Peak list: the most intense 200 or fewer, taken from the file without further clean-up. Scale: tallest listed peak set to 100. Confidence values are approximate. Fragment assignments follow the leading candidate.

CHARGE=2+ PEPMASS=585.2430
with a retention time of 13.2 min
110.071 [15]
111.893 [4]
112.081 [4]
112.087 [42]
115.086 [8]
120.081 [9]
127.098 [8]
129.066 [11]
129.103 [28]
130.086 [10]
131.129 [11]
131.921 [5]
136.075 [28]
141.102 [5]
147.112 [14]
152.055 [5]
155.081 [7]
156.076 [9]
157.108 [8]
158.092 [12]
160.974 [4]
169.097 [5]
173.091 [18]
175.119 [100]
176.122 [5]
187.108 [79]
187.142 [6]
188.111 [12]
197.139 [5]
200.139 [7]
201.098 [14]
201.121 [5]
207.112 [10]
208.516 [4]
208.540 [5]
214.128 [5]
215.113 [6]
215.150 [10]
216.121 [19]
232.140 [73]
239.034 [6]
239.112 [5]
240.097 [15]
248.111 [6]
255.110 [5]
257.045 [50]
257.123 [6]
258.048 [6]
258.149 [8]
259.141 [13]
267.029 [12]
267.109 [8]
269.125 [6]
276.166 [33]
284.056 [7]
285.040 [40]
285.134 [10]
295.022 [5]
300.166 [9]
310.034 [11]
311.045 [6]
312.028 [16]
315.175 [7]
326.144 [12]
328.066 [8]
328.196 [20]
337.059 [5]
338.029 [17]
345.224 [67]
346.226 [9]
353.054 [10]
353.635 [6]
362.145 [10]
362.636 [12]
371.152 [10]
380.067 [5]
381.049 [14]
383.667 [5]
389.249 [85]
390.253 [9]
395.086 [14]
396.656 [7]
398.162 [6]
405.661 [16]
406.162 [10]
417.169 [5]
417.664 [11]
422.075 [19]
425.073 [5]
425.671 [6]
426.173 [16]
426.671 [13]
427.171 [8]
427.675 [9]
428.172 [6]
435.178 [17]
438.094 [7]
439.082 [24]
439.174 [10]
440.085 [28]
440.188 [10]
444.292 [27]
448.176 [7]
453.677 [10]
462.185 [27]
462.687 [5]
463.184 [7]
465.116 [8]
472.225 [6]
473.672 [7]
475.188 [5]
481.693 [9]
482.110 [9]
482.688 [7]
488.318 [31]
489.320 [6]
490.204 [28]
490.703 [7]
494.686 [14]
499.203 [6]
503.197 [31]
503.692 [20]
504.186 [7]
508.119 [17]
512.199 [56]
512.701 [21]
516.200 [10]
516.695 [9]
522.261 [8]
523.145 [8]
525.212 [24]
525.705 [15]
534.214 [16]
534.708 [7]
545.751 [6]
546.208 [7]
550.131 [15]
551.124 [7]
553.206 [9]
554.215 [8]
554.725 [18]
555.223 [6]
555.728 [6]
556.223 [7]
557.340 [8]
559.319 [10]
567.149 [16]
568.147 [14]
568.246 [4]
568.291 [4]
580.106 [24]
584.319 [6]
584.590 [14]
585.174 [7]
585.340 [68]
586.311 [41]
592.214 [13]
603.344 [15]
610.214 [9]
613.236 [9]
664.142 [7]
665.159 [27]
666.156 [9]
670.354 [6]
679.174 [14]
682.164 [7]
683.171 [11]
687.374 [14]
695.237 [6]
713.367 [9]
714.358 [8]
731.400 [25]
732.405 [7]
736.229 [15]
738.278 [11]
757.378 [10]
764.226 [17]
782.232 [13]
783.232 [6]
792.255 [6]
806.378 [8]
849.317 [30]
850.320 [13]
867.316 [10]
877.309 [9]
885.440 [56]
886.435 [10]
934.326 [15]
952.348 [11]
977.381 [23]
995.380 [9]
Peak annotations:
| m/z | ion |
|---|---|
| 112.087 | immonium R-NH3 |
| 157.108 | y1-H2O |
| 158.092 | y1-NH3 |
| 175.119 | y1 |
| 176.122 | y1 13C |
| 259.141 | y2-NH3 |
| 276.166 | y2 |
| 389.249 | y3 |
| 390.253 | y3 13C |
| 439.082 | b3 |
| 488.318 | y4 |
| 489.320 | y4 13C |
| 603.344 | y5 |
| 682.164 | b5 |
| 731.400 | y6 |
| 732.405 | y6 13C |
Candidate: EQQQDVITR and an iron(III) ion in place of three protons (+52.911 Da), position not fixed by the fragments - 0.90
Measured neutral mass: 1168.471 Da

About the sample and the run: Proteins were cut into peptides with trypsin. These are HCD spectra acquired on Q Exactive.